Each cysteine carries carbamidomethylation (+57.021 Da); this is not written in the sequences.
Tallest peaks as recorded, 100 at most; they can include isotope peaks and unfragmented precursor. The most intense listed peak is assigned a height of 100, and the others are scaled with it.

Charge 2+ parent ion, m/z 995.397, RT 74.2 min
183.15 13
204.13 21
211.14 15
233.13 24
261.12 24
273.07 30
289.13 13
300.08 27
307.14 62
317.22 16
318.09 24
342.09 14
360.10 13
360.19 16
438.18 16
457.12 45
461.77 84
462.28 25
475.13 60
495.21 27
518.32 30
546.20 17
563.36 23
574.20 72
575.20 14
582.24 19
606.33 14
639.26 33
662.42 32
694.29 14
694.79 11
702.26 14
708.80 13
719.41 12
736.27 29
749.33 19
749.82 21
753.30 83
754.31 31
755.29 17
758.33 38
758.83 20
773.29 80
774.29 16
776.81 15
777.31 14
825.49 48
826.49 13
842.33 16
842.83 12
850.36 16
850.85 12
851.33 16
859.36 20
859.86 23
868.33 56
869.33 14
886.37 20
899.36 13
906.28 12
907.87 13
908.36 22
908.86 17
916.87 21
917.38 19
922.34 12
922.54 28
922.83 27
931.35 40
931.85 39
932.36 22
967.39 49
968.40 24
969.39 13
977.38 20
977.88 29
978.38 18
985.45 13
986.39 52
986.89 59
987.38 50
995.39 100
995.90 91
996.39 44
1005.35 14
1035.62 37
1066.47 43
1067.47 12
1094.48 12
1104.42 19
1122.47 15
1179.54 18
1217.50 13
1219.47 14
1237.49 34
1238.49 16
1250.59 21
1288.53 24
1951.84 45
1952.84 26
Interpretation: DDS[Phospho]DVQALVVDNGSGMCK
Confidence in the match: very low, 25%
Runners-up: none of these, medium, 75%
Precursor neutral mass: 1988.779 Da
Peak identities:
ion	m/z
y2-H2O	289.13
b3-H3PO4	300.08
y2	307.14
y3	438.18
y4	495.21
y5	582.24
y6	639.26
y7-NH3	736.27
y7	753.30
y7 isotope	754.31
y8	868.33
y8 isotope	869.33
y9	967.39
y9 isotope	968.40
precursor-H2O++	986.39
precursor-H2O++ isotope	986.89
precursor++	995.39
precursor++ isotope	995.90
precursor++ 2nd isotope	996.39
y10	1066.47
y10 isotope	1067.47
a10	1094.48
b10	1122.47
y11	1179.54
b11	1237.49
b11 isotope	1238.49
y12	1250.59

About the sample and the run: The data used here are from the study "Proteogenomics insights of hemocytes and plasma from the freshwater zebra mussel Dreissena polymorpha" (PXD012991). Derived from Dreissena polymorpha. The protein sample was treated with trypsin for digestion. Measured on Q Exactive.